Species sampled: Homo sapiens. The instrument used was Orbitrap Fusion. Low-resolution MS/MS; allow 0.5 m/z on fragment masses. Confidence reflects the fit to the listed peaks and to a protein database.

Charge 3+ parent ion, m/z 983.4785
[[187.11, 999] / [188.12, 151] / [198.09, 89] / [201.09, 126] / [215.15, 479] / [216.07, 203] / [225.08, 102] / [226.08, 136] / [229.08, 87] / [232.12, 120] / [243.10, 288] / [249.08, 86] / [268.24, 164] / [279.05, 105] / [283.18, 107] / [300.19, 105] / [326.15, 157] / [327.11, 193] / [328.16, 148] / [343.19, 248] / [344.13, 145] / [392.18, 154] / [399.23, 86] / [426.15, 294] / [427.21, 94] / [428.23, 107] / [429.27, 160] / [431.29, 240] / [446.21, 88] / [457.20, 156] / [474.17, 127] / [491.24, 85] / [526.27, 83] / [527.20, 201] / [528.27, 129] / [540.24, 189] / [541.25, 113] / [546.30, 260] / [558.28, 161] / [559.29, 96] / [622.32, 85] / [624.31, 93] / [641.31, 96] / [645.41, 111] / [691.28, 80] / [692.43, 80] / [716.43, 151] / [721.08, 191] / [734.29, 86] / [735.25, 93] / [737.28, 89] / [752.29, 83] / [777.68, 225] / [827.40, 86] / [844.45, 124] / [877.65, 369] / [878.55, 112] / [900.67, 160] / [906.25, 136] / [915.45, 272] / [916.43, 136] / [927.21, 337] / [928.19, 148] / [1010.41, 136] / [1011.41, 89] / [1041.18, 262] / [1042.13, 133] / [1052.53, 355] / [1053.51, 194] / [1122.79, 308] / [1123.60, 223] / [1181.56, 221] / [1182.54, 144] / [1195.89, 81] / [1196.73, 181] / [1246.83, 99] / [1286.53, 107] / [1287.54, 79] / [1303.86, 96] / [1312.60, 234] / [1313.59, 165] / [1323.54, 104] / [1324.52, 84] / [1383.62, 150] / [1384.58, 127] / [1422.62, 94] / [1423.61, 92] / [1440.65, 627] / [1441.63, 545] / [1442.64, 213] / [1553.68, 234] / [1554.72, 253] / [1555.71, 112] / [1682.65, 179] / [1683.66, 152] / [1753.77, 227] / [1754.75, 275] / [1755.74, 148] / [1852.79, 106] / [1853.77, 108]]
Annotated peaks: y2 +IK[Label:13C(6)15N(2)] at 268.24, y3 +Y at 431.29, y4 +D at 546.30, y5 +V at 645.41, y6 +A at 716.43, y7 +Q at 844.45, y8 +A at 915.45, y9 +H at 1052.53, y10 +E at 1181.56, y11 +M at 1312.60, y12 +A at 1383.62, y13 +G at 1440.65, y13++ at 721.08, y14 +L at 1553.68, y14++ at 777.68, y15 +E at 1682.65, y16 +A at 1753.77, y16++ at 877.65, y17 +V at 1852.79, y17++ at 927.21, y19++ +DI at 1041.18, y20++ +Y at 1122.79, y22++ +TF at 1246.83, y23++ +N at 1303.86, b2 +DV at 215.15, b3 +Q at 343.19, b4 +N at 457.20, b5 +T at 558.28, y7-NH3 at 827.40, b5-H2O at 540.24, a2 at 187.11, y8 iso1 at 916.43, y9 iso1 at 1053.51, y10 iso1 at 1182.54, y11 iso1 at 1313.59, y12 iso1 at 1384.58, y13 iso1 at 1441.63, y14 iso1 at 1554.72, y15 iso1 at 1683.66, y16 iso1 at 1754.75, y17 iso1 at 1853.77
Peptide candidates:
1) DVQNTFYDIVAELGAMEHAQAVDYIK[Label:13C(6)15N(2)] (prob. 99%)
Modified residues: a heavy SILAC label on K26
Theoretical neutral mass: 2947.4153 Da
Source protein: NADPH--cytochrome P450 reductase (POR, P16435)
Location: 638-663
Measured neutral mass: 2947.414 Da